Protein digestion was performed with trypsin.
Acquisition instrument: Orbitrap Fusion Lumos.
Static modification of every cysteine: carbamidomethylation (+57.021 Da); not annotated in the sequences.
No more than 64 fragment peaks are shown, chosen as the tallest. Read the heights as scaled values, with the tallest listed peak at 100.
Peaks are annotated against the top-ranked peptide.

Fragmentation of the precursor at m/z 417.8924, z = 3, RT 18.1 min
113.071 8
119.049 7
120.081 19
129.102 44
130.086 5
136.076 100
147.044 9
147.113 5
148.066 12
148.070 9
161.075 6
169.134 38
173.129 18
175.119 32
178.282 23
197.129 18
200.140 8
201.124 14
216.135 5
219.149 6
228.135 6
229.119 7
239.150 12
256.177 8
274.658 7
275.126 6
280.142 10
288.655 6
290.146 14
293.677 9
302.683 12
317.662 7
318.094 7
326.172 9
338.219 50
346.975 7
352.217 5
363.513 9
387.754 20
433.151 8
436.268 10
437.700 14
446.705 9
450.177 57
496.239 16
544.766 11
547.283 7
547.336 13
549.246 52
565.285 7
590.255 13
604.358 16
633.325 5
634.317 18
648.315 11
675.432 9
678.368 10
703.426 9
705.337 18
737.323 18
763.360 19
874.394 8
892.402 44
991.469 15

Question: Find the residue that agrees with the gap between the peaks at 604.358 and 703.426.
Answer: Between the peaks lies a gap of 99.068, matching valine (V), for which the residue mass is 99.068.

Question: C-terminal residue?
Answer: The residue is arginine (R).

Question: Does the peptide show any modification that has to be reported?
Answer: No, nothing to report.

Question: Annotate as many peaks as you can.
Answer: 136.08 is immonium Y | 450.18 is y3 | 549.25 is y4 | 175.12 is y1 | 120.08 is b2-NH3²⁺ | 705.34 is y6 | 604.36 is b5 | 290.15 is y2 | 547.34 is b4 | 302.68 is b5²⁺ | 239.15 is b2-NH3 | 648.32 is y5 | 675.43 is a6 | 293.68 is b5-H2O²⁺ | 703.43 is b6 | 256.18 is b2 | 433.15 is y3-NH3 | 275.13 is y4²⁺ | 352.22 is b6²⁺

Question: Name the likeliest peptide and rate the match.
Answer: VRYKGVVCDR
Assignment confidence: confident

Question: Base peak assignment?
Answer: The annotation at m/z 136.076 is immonium Y, which stands for the immonium ion of tyrosine.

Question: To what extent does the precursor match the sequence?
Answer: The deviation from the calculated m/z of 417.8924 is 0.0 ppm.

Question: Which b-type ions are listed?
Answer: b2, b4, b5 and b6.

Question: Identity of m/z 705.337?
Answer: Identity of m/z 705.337: y6 - the last 6 residues (GVVCDR), charge 1+.